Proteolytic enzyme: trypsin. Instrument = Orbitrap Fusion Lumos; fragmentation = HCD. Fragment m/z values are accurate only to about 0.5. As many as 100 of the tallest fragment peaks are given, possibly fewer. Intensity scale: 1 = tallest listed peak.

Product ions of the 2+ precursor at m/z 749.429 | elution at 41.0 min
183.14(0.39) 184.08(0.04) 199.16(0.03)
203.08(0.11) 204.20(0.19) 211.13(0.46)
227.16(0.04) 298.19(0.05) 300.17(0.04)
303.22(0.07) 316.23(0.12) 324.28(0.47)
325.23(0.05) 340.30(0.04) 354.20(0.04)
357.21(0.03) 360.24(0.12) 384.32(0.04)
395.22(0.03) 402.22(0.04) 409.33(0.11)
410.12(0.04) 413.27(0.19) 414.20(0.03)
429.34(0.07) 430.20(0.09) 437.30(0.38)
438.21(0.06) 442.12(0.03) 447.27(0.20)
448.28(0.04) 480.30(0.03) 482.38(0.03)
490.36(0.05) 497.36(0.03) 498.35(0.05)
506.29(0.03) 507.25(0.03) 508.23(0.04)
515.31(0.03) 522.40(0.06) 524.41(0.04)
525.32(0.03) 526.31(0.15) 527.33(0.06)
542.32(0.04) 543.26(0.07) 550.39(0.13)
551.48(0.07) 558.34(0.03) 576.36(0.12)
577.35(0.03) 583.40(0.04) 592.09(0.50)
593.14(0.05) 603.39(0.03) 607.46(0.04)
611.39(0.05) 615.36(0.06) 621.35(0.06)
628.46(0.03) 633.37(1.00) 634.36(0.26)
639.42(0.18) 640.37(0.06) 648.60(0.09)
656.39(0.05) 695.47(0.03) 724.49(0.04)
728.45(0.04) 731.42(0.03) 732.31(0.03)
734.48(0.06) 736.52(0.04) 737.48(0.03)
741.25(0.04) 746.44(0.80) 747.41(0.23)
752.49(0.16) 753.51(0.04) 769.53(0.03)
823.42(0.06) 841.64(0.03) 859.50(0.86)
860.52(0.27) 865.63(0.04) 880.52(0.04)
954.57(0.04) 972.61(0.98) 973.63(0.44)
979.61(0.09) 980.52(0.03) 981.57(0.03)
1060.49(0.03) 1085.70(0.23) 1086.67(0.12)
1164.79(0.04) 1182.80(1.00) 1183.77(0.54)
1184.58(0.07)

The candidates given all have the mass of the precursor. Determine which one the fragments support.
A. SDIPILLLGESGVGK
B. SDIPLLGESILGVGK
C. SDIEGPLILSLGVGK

SDIPILLLGESGVGK, choice A. Matched b and y fragment ions: 22 for A, 17 for B and 10 for C.

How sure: near certain
Fragment annotation:
b2	203.08
y2	204.20
b3-H2O	298.19
y3	303.22
b3	316.23
y4	360.24
b4-H2O	395.22
b4	413.27
b4 iso1	414.20
y5-H2O	429.34
y9++ or y5-NH3	430.20
y5	447.27
y5 iso1	448.28
a5	498.35
b5-H2O	508.23
b5	526.31
b5 iso1	527.33
y6-H2O	558.34
y6	576.36
y6 iso1	577.35
y12++	592.09
a6	611.39
y7-H2O	615.36
b6-H2O	621.35
y7	633.37
y7 iso1	634.36
b6	639.42
b6 iso1	640.37
y13++	648.60
a7	724.49
y8-H2O	728.45
b7-H2O	734.48
y8	746.44
y8 iso1	747.41
b7	752.49
b7 iso1	753.51
y9	859.50
y9 iso1	860.52
b8	865.63
y10-H2O	954.57
y10	972.61
y10 iso1	973.63
y11	1085.70
y11 iso1	1086.67
y12-H2O	1164.79
y12	1182.80
y12 iso1	1183.77